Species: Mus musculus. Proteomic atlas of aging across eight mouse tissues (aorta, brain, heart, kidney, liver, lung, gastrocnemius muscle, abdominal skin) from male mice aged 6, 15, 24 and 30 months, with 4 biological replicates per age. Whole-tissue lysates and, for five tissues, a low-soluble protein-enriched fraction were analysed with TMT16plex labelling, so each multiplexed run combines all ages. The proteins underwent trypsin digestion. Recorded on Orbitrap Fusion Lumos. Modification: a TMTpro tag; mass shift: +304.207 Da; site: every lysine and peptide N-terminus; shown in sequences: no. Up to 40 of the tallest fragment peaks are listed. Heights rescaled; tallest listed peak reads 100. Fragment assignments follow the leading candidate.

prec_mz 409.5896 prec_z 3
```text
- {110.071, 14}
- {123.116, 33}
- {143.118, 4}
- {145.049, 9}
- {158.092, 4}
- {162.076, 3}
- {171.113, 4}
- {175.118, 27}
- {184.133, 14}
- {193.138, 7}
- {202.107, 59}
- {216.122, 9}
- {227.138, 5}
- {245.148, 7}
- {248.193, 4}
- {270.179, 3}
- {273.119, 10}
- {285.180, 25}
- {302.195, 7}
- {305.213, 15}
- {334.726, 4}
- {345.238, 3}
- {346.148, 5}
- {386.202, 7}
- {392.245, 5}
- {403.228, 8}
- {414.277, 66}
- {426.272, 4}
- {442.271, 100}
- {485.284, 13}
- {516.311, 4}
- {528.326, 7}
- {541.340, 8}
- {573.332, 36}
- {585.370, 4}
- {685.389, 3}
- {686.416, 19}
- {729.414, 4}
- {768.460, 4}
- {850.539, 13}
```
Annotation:
175.118	y1 +R
403.228	y3 +LD
516.311	y4 +I
573.332	y5 +G
686.416	y6 +L
442.271	b1 +H
541.340	b2 +V
158.092	y1-NH3
273.119	y2-NH3
386.202	y3-NH3
768.460	y7-NH3
414.277	a1
143.118	int. LG-CO
171.113	int. LG
270.179	int. VLG
110.071	H immonium
305.213	cleaved tag
Proposed peptide: HVLGILDR
Reliability: almost certain
Intensity explained: 57%
Bond coverage: 6 of 7
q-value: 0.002
Source protein: A-kinase anchor protein 9 (Akap9, Q70FJ1)
Organism: Mus musculus
Order not shown by the fragments: L6-D7